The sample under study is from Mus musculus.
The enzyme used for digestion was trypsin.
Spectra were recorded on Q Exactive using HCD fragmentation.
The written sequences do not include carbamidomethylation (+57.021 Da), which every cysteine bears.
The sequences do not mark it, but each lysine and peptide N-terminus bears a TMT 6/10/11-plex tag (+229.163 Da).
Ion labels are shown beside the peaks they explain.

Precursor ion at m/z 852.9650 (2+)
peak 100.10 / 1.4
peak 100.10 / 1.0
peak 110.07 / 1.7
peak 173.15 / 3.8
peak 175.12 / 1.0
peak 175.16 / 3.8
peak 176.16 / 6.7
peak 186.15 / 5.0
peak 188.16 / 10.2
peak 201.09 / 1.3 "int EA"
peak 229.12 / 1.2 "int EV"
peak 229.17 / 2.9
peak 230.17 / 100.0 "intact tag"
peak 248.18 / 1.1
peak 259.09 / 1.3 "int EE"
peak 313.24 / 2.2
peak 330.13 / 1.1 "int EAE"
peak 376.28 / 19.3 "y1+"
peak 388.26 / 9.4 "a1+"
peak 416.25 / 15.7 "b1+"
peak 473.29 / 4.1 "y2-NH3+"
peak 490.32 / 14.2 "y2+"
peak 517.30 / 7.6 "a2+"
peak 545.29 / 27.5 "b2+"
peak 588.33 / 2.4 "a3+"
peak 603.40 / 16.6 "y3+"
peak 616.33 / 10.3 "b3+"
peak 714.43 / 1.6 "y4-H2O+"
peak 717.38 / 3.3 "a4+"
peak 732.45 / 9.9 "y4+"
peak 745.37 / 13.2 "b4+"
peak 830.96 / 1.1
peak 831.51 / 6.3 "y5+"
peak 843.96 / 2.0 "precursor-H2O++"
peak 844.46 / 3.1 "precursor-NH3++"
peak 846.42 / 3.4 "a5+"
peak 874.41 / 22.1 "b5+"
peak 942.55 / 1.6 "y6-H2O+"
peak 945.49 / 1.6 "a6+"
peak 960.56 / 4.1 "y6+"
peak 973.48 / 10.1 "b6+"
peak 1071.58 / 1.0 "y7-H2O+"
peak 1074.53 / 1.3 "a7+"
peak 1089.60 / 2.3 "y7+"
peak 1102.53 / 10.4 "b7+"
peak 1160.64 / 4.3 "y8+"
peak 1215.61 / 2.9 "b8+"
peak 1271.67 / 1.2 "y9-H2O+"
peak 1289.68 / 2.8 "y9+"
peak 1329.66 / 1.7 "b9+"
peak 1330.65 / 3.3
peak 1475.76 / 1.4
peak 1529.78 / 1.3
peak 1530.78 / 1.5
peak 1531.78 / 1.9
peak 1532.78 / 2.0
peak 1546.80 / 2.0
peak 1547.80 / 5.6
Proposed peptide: WEAEEVELNK (prob. 0.99)
PTMs: only the fixed ones
Molecular formula: C71[13C]8H123N15[15N]2O24
Theoretical neutral mass: 1703.9136 Da
Backbone bonds with an ion: 9 of 9
Source protein: Cysteine--tRNA ligase, cytoplasmic (Cars1, Q9ER72)
Protein positions: 566-575